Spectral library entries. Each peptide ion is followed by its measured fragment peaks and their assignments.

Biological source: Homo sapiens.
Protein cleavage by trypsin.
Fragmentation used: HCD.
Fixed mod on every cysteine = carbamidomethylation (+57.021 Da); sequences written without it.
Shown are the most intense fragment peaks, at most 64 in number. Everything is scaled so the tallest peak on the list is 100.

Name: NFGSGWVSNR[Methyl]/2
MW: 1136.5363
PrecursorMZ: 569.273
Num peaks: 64
86.0968 8
87.0557 8 a_1
88.0397 17
97.3773 2
97.3838 3
101.0714 2
120.0809 63 immonium F
129.1022 5
130.0650 12
136.0756 8
159.0917 30 immonium W
172.0757 2
172.1074 4 y_1-NH3
173.1288 49
175.0867 11
175.1183 6
177.1013 2 internal FG-CO
189.1342 6 y_1
201.1243 7
204.1139 2
205.0967 5 internal FG
216.1133 2
217.0975 16
217.1333 7
234.1239 100 a_2
244.1084 2 b_2-H2O
245.0919 7 b_2-NH3
245.1274 4
260.1028 2
262.1187 39 b_2
298.1179 5
302.1129 5 b_3-NH3
303.1768 4 y_2
315.1448 5
319.1390 10 b_3
322.1868 4
331.1384 2 internal SGW
373.1859 5 y_3-NH3
390.2096 22 y_3
428.1569 2
431.2353 5
459.2446 7
460.2123 15
468.7270 14
475.7426 6
489.2773 37 y_4
508.2405 4
517.2442 8
523.2599 3
552.2487 2
578.3088 7
622.3075 19
675.3563 18 y_5
706.3562 5
732.3795 28 y_6
750.3697 13
819.4100 22 y_7
853.4300 3
858.4179 5 y_8-H2O
859.4120 8 y_8-NH3
876.2579 2
876.4313 96 y_8
936.4473 30
1033.4794 14
ID confidence: confident, 99%